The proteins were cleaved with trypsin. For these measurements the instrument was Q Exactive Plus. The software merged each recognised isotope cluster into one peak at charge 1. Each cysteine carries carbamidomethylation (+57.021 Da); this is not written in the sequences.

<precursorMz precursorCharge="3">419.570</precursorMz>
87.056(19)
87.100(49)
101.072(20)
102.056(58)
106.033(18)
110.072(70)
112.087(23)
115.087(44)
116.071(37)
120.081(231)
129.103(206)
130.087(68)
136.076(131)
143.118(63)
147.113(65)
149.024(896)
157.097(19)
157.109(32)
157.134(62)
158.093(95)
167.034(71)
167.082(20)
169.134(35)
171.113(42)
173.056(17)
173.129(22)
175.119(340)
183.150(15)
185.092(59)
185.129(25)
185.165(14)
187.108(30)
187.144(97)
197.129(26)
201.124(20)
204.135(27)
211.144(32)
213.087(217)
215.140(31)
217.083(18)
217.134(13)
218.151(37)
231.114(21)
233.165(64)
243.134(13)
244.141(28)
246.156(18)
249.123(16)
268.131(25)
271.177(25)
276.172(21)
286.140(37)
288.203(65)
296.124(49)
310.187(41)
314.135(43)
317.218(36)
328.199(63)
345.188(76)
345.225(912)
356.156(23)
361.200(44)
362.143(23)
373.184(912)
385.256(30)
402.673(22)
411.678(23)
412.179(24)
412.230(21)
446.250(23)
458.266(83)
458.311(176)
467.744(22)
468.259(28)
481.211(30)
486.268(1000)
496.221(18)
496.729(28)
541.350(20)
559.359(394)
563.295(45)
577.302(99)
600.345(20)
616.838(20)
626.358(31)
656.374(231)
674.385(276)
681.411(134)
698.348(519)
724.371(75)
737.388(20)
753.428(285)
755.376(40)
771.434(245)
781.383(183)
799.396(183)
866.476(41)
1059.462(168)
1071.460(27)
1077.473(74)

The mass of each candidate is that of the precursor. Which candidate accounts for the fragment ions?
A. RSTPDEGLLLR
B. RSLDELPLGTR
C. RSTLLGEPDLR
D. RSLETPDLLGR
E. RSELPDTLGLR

E = RSELPDTLGLR. Count the b and y ions that match: 4 for A, 3 for B, 5 for C, 7 for D and 12 for E.

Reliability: 99%
Labelled peaks: imm. E at 102.056 | imm. R-NH3 at 112.087 | internal-LG-CO at 143.118 | y(1)-H2O at 157.109 | y(1)-NH3 at 158.093 | internal-LG at 171.113 | y(1) at 175.119 | internal-LP-CO at 183.150 | internal-PD-CO at 185.092 | internal-TL-CO at 187.144 | internal-TL-H2O at 197.129 | internal-LP at 211.144 | internal-PD at 213.087 | internal-TL at 215.140 | internal-SE at 217.083 | internal-EL at 243.134 | b(2) at 244.141 | y(2)-NH3 at 271.177 | y(2) at 288.203 | internal-PDT-H2O at 296.124 | internal-PDT at 314.135 | y(3)-NH3 at 328.199 | a(3) at 345.188 | y(3) at 345.225 | b(3)-NH3 at 356.156 | b(3) at 373.184 | y(4) at 458.311 | b(4)-H2O at 468.259 | b(4) at 486.268 | y(5)-H2O at 541.350 | y(5) at 559.359 | y(6)-H2O at 656.374 | y(6) at 674.385 | b(6) at 698.348 | y(7)-H2O at 753.428 | y(7) at 771.434 | b(7)-H2O at 781.383 | b(7) at 799.396